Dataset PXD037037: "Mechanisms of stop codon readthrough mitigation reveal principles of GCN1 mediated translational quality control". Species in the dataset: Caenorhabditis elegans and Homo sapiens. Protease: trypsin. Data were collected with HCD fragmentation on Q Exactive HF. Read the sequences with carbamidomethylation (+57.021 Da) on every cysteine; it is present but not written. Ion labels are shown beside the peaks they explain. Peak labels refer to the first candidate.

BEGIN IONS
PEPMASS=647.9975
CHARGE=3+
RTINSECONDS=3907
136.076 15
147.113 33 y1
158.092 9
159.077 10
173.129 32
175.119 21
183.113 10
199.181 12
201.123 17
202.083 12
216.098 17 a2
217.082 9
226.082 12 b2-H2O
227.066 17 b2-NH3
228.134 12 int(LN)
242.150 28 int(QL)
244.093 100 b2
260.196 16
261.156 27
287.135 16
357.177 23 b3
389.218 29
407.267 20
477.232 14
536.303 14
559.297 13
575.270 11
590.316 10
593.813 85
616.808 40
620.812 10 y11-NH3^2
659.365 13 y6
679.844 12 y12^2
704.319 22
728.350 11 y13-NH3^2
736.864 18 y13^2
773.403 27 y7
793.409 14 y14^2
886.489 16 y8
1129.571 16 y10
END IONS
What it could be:
1. DQLLNTQNELNGANNRK, firm
PTMs: none
Chemical formula: C78H132N28O30
Error: +2.2 ppm
Matched intensity: 45%
Cleavages seen: 9 of 16
Protein's organism: Caenorhabditis elegans
Measured neutral mass: 1940.971 Da